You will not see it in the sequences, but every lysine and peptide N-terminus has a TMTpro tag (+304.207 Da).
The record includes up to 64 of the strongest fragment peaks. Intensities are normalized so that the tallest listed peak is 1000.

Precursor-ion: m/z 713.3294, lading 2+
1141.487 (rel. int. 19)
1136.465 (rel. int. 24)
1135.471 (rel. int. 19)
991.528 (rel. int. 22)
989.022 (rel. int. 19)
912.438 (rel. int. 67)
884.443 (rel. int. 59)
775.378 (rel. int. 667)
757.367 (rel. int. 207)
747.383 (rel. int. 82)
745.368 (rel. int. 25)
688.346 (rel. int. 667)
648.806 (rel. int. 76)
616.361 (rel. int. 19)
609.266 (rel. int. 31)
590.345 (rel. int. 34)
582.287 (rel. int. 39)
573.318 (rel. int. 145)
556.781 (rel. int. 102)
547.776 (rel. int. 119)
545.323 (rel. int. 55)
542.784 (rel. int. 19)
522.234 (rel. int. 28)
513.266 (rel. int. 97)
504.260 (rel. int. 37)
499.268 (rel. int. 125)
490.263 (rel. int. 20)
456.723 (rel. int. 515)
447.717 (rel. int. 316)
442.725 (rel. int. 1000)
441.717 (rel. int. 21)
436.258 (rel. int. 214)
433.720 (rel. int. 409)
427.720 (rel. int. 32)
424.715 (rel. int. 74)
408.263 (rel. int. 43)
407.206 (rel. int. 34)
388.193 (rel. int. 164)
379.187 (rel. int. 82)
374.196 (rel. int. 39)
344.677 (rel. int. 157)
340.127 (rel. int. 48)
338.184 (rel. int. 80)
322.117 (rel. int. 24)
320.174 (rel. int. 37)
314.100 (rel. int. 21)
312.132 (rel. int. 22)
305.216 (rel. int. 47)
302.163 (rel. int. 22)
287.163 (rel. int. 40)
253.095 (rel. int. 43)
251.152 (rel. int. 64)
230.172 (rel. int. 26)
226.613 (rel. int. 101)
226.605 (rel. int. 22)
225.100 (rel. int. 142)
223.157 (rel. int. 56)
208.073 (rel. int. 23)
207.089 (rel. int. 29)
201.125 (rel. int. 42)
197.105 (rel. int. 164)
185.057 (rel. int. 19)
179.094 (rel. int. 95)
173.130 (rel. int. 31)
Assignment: M(+15.99)EGHEAM(+15.99)ER [0.75]
Measured neutral mass: 1424.644 Da
Interpreted peaks:
- 775.378: b4
- 757.367: b4-H2O
- 388.193: b4++
- 747.383: a4
- 379.187: b4-H2O++
- 305.216: intact tag
- 522.234: y4

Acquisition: Species sampled: Mus musculus. Experimental condition: run type: fraction series; material: neocortex; fraction: basic pH fraction 54. Proteins were digested with trypsin. Acquisition details: instrument Orbitrap Exploris 480, fragmentation HCD.